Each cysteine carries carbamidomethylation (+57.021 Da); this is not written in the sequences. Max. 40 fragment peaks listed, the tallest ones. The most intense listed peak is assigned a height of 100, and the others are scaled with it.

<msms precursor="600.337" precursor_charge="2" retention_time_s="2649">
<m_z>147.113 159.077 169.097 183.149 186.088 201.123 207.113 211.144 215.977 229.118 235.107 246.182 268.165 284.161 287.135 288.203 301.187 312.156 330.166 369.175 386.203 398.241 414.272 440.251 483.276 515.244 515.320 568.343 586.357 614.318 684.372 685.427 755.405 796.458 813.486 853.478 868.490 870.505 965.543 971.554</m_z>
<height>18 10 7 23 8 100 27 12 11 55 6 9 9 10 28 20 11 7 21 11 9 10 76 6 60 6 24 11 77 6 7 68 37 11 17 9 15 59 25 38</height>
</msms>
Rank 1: DLTGQVATPAVK, 99%
Theoretical neutral mass: 1198.6558 Da | Matched intensity: 72% | Backbone bonds with an ion: 9 of 11 | Organism: Bos taurus
Explained peaks:
ion	m/z
y1	147.113
y2	246.182
y4	414.272
y5	515.320
y6	586.357
y7	685.427
y8	813.486
y9	870.505
y10	971.554
b2	229.118
b3	330.166
b5	515.244
b6	614.318
y6-H2O	568.343
y8-NH3	796.458
y8-H2O++	398.241
y9-NH3	853.478
b3-H2O	312.156
b4-H2O	369.175
a2	201.123
int(TG)	159.077
int(PA)	169.097
int(GQ)	186.088
int(PAV)	268.165
int(TGQ)	287.135
int(TGQV)	386.203

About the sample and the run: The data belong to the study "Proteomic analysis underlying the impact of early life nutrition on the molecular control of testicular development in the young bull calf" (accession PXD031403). This one is from Bos taurus. Recorded for this sample: material: testes parenchyma. The proteins were cleaved with trypsin. Recorded with HCD fragmentation (instrument: Q Exactive).